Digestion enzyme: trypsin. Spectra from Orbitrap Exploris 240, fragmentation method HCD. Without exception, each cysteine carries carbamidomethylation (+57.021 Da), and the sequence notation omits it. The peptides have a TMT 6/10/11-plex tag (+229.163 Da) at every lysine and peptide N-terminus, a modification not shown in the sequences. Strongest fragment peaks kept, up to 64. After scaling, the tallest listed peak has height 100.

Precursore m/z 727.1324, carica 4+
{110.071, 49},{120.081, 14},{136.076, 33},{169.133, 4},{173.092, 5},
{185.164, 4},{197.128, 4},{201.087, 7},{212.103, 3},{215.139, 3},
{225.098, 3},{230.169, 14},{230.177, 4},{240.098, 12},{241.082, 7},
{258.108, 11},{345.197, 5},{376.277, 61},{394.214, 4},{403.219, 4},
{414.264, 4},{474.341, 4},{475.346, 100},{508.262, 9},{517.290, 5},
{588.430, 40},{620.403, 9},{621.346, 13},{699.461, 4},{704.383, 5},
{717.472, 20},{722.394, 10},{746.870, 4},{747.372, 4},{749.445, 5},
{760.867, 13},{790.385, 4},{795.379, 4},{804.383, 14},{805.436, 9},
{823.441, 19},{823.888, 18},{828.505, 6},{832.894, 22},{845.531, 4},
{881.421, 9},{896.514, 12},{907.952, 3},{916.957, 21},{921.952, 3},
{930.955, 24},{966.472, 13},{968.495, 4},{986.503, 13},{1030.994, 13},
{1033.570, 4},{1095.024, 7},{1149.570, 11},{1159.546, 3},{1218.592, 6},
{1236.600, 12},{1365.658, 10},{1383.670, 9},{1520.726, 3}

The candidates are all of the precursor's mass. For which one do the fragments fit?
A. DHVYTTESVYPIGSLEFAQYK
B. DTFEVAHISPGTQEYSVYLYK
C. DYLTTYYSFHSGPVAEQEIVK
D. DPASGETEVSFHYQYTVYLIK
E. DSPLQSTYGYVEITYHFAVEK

Selected: C, DYLTTYYSFHSGPVAEQEIVK. Looking at matched b and y ions, we get 2 for A, 2 for B, 24 for C, 2 for D and 2 for E.

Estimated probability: 99%
Explained peaks:
376.277: y1
475.346: y2
588.430: y3
717.472: y4
845.531: y5
345.197: b1
508.262: b2
621.346: b3
722.394: b4
823.441: b5
986.503: b6
1149.570: b7
1236.600: b8
1383.670: b9
1520.726: b10
760.867: b10²⁺
804.383: b11²⁺
832.894: b12²⁺
881.421: b13²⁺
930.955: b14²⁺
966.472: b15²⁺
1030.994: b16²⁺
1095.024: b17²⁺
1159.546: b18²⁺
699.461: y4-H2O
828.505: y5-NH3
414.264: y5-H2O²⁺
704.383: b4-H2O
805.436: b5-H2O
968.495: b6-H2O
1218.592: b8-H2O
1365.658: b9-H2O
795.379: b11-H2O²⁺
823.888: b12-H2O²⁺
921.952: b14-H2O²⁺
169.133: internal-PV-CO
173.092: internal-AE-CO
197.128: internal-PV
201.087: internal-AE
215.139: internal-LT
225.098: internal-HS
240.098: internal-EQ-H2O
258.108: internal-EQ
110.071: immonium H
120.081: immonium F
136.076: immonium Y
230.169: tag ion